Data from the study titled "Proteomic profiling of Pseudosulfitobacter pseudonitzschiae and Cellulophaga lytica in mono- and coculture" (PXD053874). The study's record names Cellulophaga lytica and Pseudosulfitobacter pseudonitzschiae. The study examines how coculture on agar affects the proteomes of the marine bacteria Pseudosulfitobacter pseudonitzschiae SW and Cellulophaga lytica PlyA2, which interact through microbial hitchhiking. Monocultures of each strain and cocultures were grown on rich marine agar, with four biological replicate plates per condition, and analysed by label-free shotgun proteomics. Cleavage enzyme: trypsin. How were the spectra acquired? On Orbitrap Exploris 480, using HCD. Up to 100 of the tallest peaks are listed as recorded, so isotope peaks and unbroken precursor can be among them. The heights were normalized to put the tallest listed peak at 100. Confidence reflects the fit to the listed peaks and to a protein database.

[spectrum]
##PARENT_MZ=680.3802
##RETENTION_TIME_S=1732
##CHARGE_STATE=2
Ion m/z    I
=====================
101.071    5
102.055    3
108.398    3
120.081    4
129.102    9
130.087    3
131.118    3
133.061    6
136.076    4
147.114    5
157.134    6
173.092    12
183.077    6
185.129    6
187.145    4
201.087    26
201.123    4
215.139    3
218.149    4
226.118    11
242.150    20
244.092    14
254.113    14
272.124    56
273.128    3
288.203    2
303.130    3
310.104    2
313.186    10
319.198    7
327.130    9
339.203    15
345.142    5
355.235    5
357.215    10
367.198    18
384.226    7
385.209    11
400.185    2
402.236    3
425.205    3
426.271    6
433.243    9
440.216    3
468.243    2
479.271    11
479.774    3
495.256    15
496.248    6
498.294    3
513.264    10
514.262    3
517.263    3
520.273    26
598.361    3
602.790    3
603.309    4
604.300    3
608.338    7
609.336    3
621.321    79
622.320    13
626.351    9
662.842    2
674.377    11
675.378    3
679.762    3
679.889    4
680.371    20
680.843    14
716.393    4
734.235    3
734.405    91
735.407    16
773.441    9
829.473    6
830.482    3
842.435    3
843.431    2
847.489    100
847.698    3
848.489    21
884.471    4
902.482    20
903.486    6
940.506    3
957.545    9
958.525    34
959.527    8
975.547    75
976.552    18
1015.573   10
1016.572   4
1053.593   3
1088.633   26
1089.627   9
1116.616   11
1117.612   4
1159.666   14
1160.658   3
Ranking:
* EAALQLITSNTAK (99%)
Chemical formula: C58H102N16O21
Calculated mass: 1358.7405 Da
Mass error: +3.9 ppm
Backbone bonds with an ion: 11 of 12
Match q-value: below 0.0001
Organism: Cellulophaga lytica
Peak annotations: 101.071 immonium Q, 102.055 a1, 129.102 y1-H2O, 130.087 y1-NH3, 147.114 y1, 157.134 internal AL-CO, 173.092 a2, 183.077 b2-H2O, 185.129 internal AL, 187.145 internal IT-CO, 201.087 b2, 201.123 y2-NH3, 215.139 internal IT, 218.149 y2, 242.150 internal LQ, 254.113 b3-H2O, 272.124 b3, 273.128 b3 iso1, 303.130 internal TSN, 313.186 internal ALQ, 319.198 y3, 355.235 internal LQL, 357.215 a4, 367.198 b4-H2O, 384.226 internal AALQ, 385.209 b4, 426.271 internal ALQL, 433.243 y4, 479.271 y9-H2O^2, 479.774 y9-H2O^2 iso1, 495.256 b5-H2O, 513.264 b5, 520.273 y5, 598.361 a6, 603.309 y6-H2O, 604.300 y6-NH3, 608.338 b6-H2O, 609.336 b6-H2O iso1, 621.321 y6, 622.320 y6 iso1, 626.351 b6, 716.393 y7-H2O, 734.405 y7, 735.407 y7 iso1, 829.473 y8-H2O, 830.482 y8-H2O iso1, 847.489 y8, 848.489 y8 iso1, 957.545 y9-H2O, 958.525 y9-NH3, 959.527 y9-NH3 iso1, 975.547 y9, 976.552 y9 iso1, 1088.633 y10, 1089.627 y10 iso1, 1159.666 y11